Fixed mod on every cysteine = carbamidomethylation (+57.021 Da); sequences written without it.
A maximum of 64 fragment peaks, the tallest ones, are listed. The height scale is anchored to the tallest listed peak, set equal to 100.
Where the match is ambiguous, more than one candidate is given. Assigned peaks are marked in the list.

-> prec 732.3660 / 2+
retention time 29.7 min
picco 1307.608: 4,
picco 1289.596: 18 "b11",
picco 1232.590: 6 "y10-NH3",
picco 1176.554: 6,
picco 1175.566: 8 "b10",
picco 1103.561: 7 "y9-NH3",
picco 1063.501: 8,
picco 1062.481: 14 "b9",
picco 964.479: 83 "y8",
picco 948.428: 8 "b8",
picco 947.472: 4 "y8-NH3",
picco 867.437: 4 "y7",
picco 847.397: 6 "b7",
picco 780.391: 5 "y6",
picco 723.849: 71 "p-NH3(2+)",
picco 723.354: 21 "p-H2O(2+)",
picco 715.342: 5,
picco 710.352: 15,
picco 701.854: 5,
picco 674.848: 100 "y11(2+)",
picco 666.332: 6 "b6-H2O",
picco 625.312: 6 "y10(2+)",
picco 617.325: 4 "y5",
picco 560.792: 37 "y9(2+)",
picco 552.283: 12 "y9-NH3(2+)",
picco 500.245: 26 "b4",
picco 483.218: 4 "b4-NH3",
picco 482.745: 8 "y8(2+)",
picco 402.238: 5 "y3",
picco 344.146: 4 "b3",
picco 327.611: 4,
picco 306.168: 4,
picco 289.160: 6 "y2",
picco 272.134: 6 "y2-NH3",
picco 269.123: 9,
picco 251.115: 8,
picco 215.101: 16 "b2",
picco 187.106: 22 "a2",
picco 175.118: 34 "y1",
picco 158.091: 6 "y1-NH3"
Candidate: DVERPSYTNLNR
ID confidence: 99%
Next best: n/a
Mass error: +0.7 ppm | Explained intensity: 89% | Bond coverage: 11 of 11 | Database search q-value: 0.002 | Precursor neutral mass: 1462.717 Da | Termini: one end was not made by the enzyme | Residues the ladder does not order: none

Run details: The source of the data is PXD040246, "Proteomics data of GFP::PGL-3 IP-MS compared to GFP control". Sample species: Caenorhabditis elegans. The sample: material: embryos; treatment: heat stress (26 °C); extract: GFP-Trap immunoprecipitation. The digesting enzyme was trypsin. Precursors were fragmented using HCD; instrument: Orbitrap Exploris 480.